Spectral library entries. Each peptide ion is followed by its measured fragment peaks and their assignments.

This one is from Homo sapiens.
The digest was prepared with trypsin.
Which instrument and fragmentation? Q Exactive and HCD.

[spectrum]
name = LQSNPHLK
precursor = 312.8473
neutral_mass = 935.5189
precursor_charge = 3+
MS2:
productMz:101.072 intensity:17 ion:imm. Q
productMz:110.072 intensity:60 ion:imm. H
productMz:115.051 intensity:16
productMz:126.055 intensity:15
productMz:129.103 intensity:67 ion:y1-H2O
productMz:130.087 intensity:44 ion:y1-NH3
productMz:131.118 intensity:46
productMz:147.113 intensity:65 ion:y1
productMz:157.061 intensity:27
productMz:166.062 intensity:19
productMz:167.045 intensity:7
productMz:171.077 intensity:20
productMz:174.088 intensity:6
productMz:175.120 intensity:6
productMz:185.056 intensity:10
productMz:186.124 intensity:7
productMz:197.129 intensity:7
productMz:198.088 intensity:7
productMz:199.072 intensity:12
productMz:202.082 intensity:27
productMz:207.124 intensity:17
productMz:208.097 intensity:12
productMz:215.139 intensity:37
productMz:216.098 intensity:8
productMz:217.709 intensity:13
productMz:217.721 intensity:12
productMz:223.156 intensity:15
productMz:225.124 intensity:9 ion:b2-NH3
productMz:235.119 intensity:100
productMz:242.151 intensity:11 ion:b2
productMz:242.187 intensity:9 ion:y2-H2O
productMz:247.659 intensity:23 ion:y4^2+
productMz:249.098 intensity:9
productMz:250.083 intensity:11
productMz:251.151 intensity:40
productMz:259.628 intensity:23
productMz:260.197 intensity:60 ion:y2
productMz:266.161 intensity:8
productMz:273.625 intensity:13
productMz:284.172 intensity:7
productMz:295.105 intensity:23
productMz:296.167 intensity:8 ion:y5-NH3^2+
productMz:302.409 intensity:7
productMz:304.680 intensity:8 ion:y5^2+
productMz:310.169 intensity:7
productMz:339.682 intensity:7 ion:y6-NH3^2+
productMz:348.168 intensity:19
productMz:348.204 intensity:17 ion:int. PHL
productMz:366.177 intensity:14
productMz:366.214 intensity:8
productMz:371.241 intensity:23
productMz:394.708 intensity:9
productMz:397.257 intensity:34 ion:y3
productMz:403.221 intensity:24 ion:y7-H2O^2+
productMz:403.715 intensity:30 ion:y7-NH3^2+
productMz:407.241 intensity:6
productMz:476.300 intensity:10 ion:y4-H2O
productMz:494.310 intensity:96 ion:y4
productMz:511.301 intensity:12
productMz:519.231 intensity:14
productMz:546.243 intensity:13
productMz:547.226 intensity:16
productMz:619.322 intensity:7
productMz:695.387 intensity:11 ion:y6
Conf.: very high, 99%